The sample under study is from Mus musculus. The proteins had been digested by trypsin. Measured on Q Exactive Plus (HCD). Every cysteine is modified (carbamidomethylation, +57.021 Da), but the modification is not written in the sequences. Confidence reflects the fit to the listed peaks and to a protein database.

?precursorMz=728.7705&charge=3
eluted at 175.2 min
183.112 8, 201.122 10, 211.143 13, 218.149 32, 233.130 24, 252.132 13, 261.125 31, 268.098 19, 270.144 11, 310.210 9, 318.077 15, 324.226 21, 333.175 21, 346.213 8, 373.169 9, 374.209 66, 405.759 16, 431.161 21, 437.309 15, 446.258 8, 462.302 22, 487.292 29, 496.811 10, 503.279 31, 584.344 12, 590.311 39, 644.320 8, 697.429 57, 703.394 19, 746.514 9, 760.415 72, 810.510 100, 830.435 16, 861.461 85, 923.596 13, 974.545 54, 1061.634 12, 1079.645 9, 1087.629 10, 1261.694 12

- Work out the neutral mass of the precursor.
  The expression (m/z − 1.00728) × 3 evaluates to 2183.290 Da.

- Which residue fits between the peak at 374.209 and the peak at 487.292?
  The separation is 113.083, consistent with leucine or isoleucine (L/I) at residue mass 113.084.

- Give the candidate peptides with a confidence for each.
  M(ox)LILPLIISSLITGLSGLDAK (0.99)

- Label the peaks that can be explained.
  201.122  y2-NH3+
211.143  internal-LP
218.149  y2+
233.130  a2+
261.125  b2+
310.210  b3-CH4SO+
324.226  internal-ILP
333.175  y3+
346.213  a3+
373.169  internal-SGLD
374.209  b3+
437.309  internal-LILP
446.258  y4+
487.292  b4+
503.279  y5+
584.344  b5+
590.311  y6+
697.429  b6+
703.394  y7+
746.514  b7-CH4SO+
760.415  y8+
810.510  b7+
861.461  y9+
923.596  b8+
974.545  y10+
1079.645  b10-H2O+
1087.629  y11+
1261.694  y13+

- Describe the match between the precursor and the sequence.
  Taking 728.7690 as the calculated m/z, the error equals +2.1 ppm.

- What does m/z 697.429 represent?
  The ion b6+ gives the peak at m/z 697.429; it corresponds to the first 6 residues (MLILPL), charge 1+.

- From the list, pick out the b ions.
  b2, b3, b4, b5, b6, b7 and b8.

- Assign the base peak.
  The signal at m/z 810.510 corresponds to b7+, namely the first 7 residues (MLILPLI), charge 1+.